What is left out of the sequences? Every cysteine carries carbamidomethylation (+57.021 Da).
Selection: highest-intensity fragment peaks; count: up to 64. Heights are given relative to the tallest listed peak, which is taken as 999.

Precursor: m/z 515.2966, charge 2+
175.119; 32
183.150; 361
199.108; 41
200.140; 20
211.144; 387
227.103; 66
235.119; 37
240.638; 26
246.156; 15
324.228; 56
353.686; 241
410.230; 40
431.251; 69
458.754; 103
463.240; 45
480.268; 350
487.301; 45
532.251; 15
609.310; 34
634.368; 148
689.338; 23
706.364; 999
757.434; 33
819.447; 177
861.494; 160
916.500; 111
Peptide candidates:
* IPLPEPHAR | high
Mods: none
Chemical formula: C47H76N14O12
Mass error: +1.9 ppm
Explained intensity: 87%
Bonds covered: 7 of 8
Protein match: Vacuolar protein sorting-associated protein 4B (VPS4B, O75351)
Fragment annotation:
175.119 y1
246.156 y2
480.268 y4
240.638 y4^2
609.310 y5
706.364 y6
353.686 y6^2
819.447 y7
410.230 y7^2
916.500 y8
458.754 y8^2
211.144 b2
324.228 b3
463.240 y4-NH3
689.338 y6-NH3
183.150 a2
199.108 int(PE-CO)
227.103 int(PE)
235.119 int(PH)
532.251 int(PEPHA)

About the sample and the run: The origin of the sample is Homo sapiens. The peptide ions were fragmented by HCD.